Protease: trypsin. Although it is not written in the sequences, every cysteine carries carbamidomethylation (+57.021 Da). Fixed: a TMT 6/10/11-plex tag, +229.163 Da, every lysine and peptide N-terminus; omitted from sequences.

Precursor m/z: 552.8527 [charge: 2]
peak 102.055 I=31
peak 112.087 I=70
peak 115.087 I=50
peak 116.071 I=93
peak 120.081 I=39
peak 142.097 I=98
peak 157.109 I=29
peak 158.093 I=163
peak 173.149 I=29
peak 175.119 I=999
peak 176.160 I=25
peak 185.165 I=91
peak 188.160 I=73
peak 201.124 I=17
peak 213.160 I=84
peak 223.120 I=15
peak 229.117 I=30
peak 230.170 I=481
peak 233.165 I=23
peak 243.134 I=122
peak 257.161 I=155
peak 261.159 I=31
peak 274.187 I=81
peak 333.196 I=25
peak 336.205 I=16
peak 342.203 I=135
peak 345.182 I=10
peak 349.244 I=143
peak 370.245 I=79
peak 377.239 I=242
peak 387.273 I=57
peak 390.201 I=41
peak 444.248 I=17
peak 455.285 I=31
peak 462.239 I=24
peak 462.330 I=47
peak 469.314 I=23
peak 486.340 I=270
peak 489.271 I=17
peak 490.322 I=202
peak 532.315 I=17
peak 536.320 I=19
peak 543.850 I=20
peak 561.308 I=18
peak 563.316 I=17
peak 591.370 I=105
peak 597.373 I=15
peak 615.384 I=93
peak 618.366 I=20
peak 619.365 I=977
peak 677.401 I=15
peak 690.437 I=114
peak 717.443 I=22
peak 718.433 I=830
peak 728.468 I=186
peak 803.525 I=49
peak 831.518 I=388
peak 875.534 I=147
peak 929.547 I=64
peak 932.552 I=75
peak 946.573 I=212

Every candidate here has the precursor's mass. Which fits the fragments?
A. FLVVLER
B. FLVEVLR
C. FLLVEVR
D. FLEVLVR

D, namely FLEVLVR. Count of matched b and y ions: 5 for A, 7 for B, 7 for C and 11 for D.

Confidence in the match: high, 99%
Peak identities: 175.12 = y1, 619.37 = b3, 718.43 = b4, 230.17 = intact tag, 831.52 = b5, 486.34 = y4, 377.24 = b1, 490.32 = b2, 728.47 = y6, 158.09 = y1-17, 257.16 = y2-17, 349.24 = a1, 342.20 = internal-LEV, 243.13 = internal-LE, 690.44 = a4, 591.37 = a3, 615.38 = y5, 185.17 = internal-VL-28, 213.16 = internal-VL, 274.19 = y2, 370.25 = y3-17, 112.09 = imm. R-17, 387.27 = y3, 803.53 = a5, 462.33 = a2, 120.08 = imm. F, 102.06 = imm. E, 455.29 = internal-LEVL, 229.12 = internal-EV, 157.11 = y1-18, 469.31 = y4-17, 543.85 = p-18^2, 201.12 = internal-EV-28, 597.37 = y5-18